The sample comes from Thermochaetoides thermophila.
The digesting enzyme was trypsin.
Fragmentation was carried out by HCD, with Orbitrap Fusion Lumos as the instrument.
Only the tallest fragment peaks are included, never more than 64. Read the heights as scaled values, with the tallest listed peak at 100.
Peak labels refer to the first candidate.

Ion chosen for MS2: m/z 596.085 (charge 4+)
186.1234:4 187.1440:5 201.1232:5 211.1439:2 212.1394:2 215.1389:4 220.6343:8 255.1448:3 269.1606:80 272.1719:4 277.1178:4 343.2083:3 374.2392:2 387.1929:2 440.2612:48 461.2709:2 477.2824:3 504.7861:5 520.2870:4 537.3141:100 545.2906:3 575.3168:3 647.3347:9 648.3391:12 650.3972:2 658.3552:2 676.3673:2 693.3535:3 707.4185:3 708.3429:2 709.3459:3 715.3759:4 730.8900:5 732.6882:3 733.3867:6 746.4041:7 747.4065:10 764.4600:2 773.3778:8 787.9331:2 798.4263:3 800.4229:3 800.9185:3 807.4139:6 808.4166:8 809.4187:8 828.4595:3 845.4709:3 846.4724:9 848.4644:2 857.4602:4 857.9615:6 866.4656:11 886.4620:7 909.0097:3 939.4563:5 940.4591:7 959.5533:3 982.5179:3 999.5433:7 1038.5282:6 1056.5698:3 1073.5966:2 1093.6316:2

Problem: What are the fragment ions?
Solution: 272.17 = y2 | 343.21 = y3 | 440.26 = y4 | 220.63 = y4++ | 537.31 = y5 | 269.16 = y5++ | 650.40 = y6 | 707.42 = y7 | 201.12 = b2 | 545.29 = b5 | 773.38 = b7 | 387.19 = b7++ | 886.46 = b8 | 999.54 = b9 | 1056.57 = b10 | 730.89 = b13++ | 866.47 = b16++ | 255.14 = y2-NH3 | 520.29 = y5-NH3 | 982.52 = b9-NH3 | 857.46 = b16-H2O++ | 857.96 = b16-NH3++ | 187.14 = int LT-CO | 211.14 = int IP | 215.14 = int LT | 277.12 = int FE

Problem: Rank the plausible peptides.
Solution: SLTKDNNLLGKFELTGIPPAPR (0.99)
Looks chimeric with: KGFNFNVMVVGESGLGK (3+), giving 186.12 = b2 | 374.24 = y4 | 461.27 = y5 | 647.33 = y7 | 708.34 = b6 | 746.40 = y8 | 807.41 = b7 | 845.47 = y9